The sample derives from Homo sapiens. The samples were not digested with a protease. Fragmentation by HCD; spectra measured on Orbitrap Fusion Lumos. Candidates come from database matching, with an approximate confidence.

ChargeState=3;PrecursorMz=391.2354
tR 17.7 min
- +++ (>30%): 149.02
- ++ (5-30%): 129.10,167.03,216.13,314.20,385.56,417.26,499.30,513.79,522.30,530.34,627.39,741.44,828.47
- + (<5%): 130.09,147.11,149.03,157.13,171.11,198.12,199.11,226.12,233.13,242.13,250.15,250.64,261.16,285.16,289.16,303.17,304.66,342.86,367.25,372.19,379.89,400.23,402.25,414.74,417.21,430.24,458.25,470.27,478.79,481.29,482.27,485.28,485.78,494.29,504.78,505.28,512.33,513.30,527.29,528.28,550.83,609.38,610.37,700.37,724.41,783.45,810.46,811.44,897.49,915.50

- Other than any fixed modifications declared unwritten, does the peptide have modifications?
  No, nothing to report.

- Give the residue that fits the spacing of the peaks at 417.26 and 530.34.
  The observed gap, 113.08, agrees with the residue mass of leucine or isoleucine (L/I), 113.08.

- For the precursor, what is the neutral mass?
  With 1.00728 as the proton mass, (m/z − 1.00728) × 3 = 1170.684 Da.

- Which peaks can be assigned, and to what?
  129.10 = y1-H2O | 130.09 = y1-NH3 | 147.11 = y1 | 198.12 = b2-H2O | 199.11 = b2-NH3 | 216.13 = b2 | 261.16 = y2 | 285.16 = internal SKS-H2O | 303.17 = internal SKS | 314.20 = y5^2 | 367.25 = internal PLR | 385.56 = p-NH3^3 | 400.23 = y3-NH3 | 414.74 = y7^2 | 417.21 = internal SKSN | 417.26 = y3 | 470.27 = y8-NH3^2 | 478.79 = y8^2 | 481.29 = internal NPLR | 504.78 = b9-NH3^2 | 512.33 = y4-H2O | 513.79 = y9-NH3^2 | 522.30 = y9^2 | 527.29 = b5-H2O | 528.28 = b5-NH3 | 530.34 = y4 | 610.37 = y5-NH3 | 627.39 = y5 | 724.41 = y6-NH3 | 741.44 = y6 | 810.46 = y7-H2O | 811.44 = y7-NH3 | 828.47 = y7

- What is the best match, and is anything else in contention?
  KSKSNPLRNK (firm, 99%)

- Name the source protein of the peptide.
  Immunoglobulin superfamily member 6 (IGSF6, O95976), residues 178 to 187.